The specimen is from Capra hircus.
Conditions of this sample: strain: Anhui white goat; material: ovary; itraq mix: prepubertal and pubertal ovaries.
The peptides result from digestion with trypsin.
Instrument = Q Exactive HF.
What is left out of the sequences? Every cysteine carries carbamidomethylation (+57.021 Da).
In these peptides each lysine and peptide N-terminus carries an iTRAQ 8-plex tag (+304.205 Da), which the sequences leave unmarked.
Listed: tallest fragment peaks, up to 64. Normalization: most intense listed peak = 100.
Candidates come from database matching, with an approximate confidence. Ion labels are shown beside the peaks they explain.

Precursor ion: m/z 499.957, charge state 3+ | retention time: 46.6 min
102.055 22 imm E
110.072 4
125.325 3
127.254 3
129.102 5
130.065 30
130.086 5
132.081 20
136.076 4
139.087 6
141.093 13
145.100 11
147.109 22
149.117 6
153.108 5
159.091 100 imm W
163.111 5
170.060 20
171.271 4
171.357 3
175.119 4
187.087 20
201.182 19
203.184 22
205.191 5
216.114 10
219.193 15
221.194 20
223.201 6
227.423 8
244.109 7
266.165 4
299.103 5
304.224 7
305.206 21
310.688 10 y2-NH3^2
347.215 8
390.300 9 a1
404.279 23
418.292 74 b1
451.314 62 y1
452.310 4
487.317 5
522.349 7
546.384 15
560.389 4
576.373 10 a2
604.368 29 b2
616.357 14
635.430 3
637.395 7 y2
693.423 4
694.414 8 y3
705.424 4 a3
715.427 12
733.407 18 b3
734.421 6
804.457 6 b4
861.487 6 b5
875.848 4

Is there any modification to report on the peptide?
No reportable modification.

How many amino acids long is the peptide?
7 residues.

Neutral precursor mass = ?
Mass (neutral) 1496.849 Da, computed as (m/z − 1.00728) × 3.

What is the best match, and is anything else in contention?
LWEAGWK
Estimated confidence: very high, 98%